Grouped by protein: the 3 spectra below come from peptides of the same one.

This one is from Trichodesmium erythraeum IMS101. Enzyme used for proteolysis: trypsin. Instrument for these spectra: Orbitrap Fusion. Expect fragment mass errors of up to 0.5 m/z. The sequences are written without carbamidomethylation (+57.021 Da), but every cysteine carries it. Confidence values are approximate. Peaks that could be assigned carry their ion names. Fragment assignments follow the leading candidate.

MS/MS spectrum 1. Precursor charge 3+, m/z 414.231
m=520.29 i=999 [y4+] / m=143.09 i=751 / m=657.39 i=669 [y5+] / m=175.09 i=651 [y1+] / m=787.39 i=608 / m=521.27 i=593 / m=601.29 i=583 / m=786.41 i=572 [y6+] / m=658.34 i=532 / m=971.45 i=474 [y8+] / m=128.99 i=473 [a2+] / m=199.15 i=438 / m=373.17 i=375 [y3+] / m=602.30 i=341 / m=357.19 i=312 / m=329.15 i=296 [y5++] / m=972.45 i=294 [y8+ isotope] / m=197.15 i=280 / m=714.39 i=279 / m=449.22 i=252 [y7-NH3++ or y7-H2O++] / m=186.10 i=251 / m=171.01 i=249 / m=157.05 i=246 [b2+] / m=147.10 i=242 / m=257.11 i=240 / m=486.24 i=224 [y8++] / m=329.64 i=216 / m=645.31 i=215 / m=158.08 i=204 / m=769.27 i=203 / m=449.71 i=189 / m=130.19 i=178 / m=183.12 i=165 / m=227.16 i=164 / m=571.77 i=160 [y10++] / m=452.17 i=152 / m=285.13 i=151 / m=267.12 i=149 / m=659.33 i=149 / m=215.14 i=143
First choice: VGLGQEHFVVR [0.99]

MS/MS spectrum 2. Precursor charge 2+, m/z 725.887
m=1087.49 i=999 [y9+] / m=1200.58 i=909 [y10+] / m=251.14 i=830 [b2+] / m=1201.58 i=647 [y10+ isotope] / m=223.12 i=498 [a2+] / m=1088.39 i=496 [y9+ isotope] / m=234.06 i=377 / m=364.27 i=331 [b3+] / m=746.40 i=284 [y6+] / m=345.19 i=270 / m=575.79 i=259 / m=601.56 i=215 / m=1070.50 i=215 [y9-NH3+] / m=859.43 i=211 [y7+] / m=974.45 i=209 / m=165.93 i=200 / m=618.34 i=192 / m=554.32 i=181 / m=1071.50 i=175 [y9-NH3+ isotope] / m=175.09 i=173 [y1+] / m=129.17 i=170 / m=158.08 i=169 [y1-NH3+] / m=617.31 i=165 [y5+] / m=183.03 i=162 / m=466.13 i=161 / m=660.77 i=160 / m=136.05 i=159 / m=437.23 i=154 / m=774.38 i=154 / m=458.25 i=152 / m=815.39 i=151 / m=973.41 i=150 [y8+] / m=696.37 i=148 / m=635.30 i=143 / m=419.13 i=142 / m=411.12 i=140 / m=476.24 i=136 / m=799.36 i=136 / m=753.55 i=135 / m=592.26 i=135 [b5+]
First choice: LHINNLEAELER [0.99]

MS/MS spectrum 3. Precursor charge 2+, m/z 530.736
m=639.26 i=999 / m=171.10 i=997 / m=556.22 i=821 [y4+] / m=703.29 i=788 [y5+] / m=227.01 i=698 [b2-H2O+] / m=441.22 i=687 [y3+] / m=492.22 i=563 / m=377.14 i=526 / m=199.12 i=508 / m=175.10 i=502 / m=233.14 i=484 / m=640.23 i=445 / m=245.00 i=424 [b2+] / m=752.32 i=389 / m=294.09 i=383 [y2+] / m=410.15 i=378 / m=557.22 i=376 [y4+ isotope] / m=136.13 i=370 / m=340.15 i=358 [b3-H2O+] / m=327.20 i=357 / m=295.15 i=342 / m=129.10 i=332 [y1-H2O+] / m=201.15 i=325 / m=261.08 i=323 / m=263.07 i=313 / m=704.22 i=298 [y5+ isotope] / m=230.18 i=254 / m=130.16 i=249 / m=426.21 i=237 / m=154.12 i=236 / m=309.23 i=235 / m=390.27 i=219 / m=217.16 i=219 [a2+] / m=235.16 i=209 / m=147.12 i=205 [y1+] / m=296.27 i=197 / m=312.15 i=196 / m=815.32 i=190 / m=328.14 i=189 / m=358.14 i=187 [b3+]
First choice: EDIFDFM[Oxidation]K [0.99]

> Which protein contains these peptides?
Sulfite reductase [ferredoxin] (Tery_3544, Q10YP3).

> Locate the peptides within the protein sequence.
EDIFDFMK (297-304), VGLGQEHFVVR (484-494), LHINNLEAELER (541-552).

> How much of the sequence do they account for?
They cover 3% of the protein, 31 of its 902 residues.